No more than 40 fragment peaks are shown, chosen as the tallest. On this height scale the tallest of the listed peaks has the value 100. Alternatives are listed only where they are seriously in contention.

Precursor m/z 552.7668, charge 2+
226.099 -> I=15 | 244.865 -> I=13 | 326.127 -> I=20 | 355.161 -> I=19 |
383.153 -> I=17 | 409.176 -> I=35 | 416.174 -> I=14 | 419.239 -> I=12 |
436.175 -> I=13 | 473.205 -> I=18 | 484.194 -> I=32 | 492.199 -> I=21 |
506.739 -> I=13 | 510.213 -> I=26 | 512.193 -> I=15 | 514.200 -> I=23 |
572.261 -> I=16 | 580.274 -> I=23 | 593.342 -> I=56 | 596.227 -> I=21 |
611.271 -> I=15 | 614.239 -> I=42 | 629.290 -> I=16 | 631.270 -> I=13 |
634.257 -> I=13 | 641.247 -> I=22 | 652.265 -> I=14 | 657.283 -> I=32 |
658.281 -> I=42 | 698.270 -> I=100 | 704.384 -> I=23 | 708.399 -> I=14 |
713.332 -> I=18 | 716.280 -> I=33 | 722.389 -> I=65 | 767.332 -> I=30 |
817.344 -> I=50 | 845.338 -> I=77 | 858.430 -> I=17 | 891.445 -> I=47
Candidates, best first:
  GMGHEWFIK (confidence 95%)
Modifications: none
Formula: C52H73N13O12S
Monoisotopic mass: 1103.5222 Da
Precursor mass error: -2.9 ppm
Matched intensity: 44%
Bond coverage: 4 of 8
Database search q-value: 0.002
Fragment annotation: b6+ = 698.270; b7+ = 845.338; y5+ = 722.389; y4+ = 593.342; a7+ = 817.344; a5+ = 484.194; internal GHEW = 510.213; y5-H2O+ = 704.384; internal MGH = 326.127; b4+ = 383.153; b5+ = 512.193

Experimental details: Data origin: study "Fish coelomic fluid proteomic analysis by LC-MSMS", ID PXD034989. Peptides were generated by digestion with trypsin. The mass spectrometer was timsTOF Pro.